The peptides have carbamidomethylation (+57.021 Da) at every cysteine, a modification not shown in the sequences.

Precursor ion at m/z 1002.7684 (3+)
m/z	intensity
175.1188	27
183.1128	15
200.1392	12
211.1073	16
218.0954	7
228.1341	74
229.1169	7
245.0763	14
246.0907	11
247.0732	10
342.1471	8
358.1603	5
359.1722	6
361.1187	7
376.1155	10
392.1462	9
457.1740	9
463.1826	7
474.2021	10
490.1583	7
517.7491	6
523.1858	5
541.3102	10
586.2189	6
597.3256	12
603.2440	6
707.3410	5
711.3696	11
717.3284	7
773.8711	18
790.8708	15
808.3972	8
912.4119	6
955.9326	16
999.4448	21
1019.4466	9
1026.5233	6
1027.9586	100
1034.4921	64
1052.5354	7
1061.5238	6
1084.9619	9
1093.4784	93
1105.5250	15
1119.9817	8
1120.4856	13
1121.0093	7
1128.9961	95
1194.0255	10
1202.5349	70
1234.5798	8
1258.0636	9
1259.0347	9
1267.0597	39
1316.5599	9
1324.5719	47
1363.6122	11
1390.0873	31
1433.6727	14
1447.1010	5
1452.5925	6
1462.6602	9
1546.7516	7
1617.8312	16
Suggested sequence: LNMDEFAMGSSNETSCYGNAVNPWRR [0.99]
Modified residues: only the fixed ones
Chemical formula: C125H188N38O43S3
Theoretical neutral mass: 3005.2855 Da
Precursor mass error: -0.7 ppm
Bonds covered: 13 of 25
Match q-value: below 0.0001
Taxon: Ruegeria pomeroyi
Ions assigned:
175.1188	27	y1
183.1128	15	?
200.1392	12	a2
211.1073	16	b2-NH3
218.0954	7	int. NM-CO
228.1341	74	b2
229.1169	7	?
245.0763	14	int. DE
246.0907	11	int. NM
247.0732	10	int. MD
342.1471	8	b3-NH3
358.1603	5	?
359.1722	6	b3
361.1187	7	int. NMD
376.1155	10	int. MDE
392.1462	9	int. DEF
457.1740	9	b4-NH3
463.1826	7	int. DEFA
474.2021	10	b4
490.1583	7	int. NMDE
517.7491	6	?
523.1858	5	int. MDEF
541.3102	10	?
586.2189	6	b5-NH3
597.3256	12	y4-NH3
603.2440	6	b5
707.3410	5	?
711.3696	11	y5-NH3
717.3284	7	?
773.8711	18	?
790.8708	15	y13^2
808.3972	8	?
912.4119	6	y15^2
955.9326	16	y16^2
999.4448	21	y17^2
1019.4466	9	y18-NH3^2
1026.5233	6	?
1027.9586	100	y18^2
1034.4921	64	?
1052.5354	7	y9-NH3
1061.5238	6	?
1084.9619	9	y19-NH3^2
1093.4784	93	y19^2
1105.5250	15	?
1119.9817	8	y20-H2O^2
1120.4856	13	y20-NH3^2
1121.0093	7	?
1128.9961	95	y20^2
1194.0255	10	y21-NH3^2
1202.5349	70	y21^2
1234.5798	8	?
1258.0636	9	?
1259.0347	9	?
1267.0597	39	y22^2
1316.5599	9	?
1324.5719	47	y23^2
1363.6122	11	?
1390.0873	31	y24^2
1433.6727	14	?
1447.1010	5	y25^2
1452.5925	6	?
1462.6602	9	y12-NH3
1546.7516	7	?
1617.8312	16	?

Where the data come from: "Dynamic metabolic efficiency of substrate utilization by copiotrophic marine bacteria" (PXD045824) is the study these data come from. Organisms in this study: Alteromonas macleodii and Ruegeria pomeroyi DSS-3. Sample conditions: strain: DSS-3; material: cells; medium: glucose + acetate. Enzyme: trypsin. Measured on Orbitrap Fusion.